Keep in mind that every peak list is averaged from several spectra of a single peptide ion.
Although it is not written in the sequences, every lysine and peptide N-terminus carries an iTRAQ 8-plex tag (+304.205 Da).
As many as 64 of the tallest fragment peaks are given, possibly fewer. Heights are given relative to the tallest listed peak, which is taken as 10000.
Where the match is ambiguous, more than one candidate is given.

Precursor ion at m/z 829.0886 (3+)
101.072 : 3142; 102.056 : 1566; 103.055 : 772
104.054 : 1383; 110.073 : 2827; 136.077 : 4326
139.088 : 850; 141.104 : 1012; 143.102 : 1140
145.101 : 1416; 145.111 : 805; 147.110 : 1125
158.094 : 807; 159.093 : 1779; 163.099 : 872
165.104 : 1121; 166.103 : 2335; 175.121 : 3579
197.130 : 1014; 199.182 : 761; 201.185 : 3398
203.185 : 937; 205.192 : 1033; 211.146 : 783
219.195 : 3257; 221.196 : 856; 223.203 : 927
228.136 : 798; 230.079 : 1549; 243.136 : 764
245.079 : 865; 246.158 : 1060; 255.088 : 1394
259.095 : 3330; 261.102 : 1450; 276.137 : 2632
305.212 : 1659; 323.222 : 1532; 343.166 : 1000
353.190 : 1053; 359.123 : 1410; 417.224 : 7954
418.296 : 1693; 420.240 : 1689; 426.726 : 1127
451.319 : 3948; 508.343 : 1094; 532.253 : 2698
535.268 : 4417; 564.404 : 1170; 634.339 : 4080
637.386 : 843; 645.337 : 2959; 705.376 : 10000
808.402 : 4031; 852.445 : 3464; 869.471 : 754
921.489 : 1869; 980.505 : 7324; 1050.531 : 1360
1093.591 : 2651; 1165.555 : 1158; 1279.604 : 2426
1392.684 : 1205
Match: DDVAFQIINDELYLDGNAR
Match probability: 0.99
Chemical formula: C102[13C]7H169N28[15N]O37; Monoisotopic mass: 2484.2439 Da; Order not fixed by the main ion series: G16-N17
Identified fragments: Imm-Q at 101.072 | Imm-E at 102.056 | Imm-Y at 136.077 | y1-NH3 at 158.094 | y1 at 175.121 | int(IN) at 228.136 | int(ND) at 230.079 | int(EL) at 243.136 | int(DE) at 245.079 | y2 at 246.158 | int(FQ) at 276.137 | intact tag at 305.212 | int(IND) at 343.166 | int(NDE) at 359.123 | y4 at 417.224 | b1 at 420.240 | y5 at 532.253 | b2 at 535.268 | b3 at 634.339 | y6 at 645.337 | b4 at 705.376 | y7 at 808.402 | b5 at 852.445 | y8 at 921.489 | b6 at 980.505 | y9 at 1050.531 | b7 at 1093.591 | y10 at 1165.555 | y11 at 1279.604 | y12 at 1392.684

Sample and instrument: The sample material stems from Escherichia coli. Fragmentation = HCD.